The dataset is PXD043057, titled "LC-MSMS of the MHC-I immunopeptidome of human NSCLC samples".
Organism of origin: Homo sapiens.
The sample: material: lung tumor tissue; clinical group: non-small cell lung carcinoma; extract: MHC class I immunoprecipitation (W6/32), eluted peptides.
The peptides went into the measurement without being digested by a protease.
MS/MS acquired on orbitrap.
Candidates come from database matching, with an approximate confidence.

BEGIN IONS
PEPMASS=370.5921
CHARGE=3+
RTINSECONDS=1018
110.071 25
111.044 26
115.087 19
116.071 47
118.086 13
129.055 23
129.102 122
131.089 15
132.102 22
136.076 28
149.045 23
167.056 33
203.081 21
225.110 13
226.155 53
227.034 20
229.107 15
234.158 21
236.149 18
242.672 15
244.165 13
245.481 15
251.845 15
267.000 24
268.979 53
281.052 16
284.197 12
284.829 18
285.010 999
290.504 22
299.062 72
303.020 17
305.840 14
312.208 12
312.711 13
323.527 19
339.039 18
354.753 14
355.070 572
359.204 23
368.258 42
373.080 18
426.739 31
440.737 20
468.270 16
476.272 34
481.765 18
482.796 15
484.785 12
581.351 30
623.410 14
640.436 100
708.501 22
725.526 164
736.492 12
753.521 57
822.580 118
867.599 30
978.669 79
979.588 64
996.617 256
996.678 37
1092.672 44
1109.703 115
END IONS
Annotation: 132.102 y1+ +I, 640.436 b5+, 753.521 b6+ +I, 978.669 b8+ +PK, 623.410 b5-NH3+, 312.208 b5-NH3++, 736.492 b6-NH3+, 368.258 b6-H2O++, 725.526 a6+
Best candidate: RRAKKIPKI
Posterior probability: 85%
Close rivals: other (prob. 15%)
Formula: C50H96N18O10; Calculated monoisotopic mass: 1108.7557 Da; Precursor mass error: -1.1 ppm; Intensity explained: 13%; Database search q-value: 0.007; Protein: Pyrin and HIN domain-containing protein 1 (PYHIN1, Q6K0P9); Residues: 306-314; Species: Homo sapiens; Observed mass: 1108.754 Da; Order taken from the database: R1-K5, P7-K8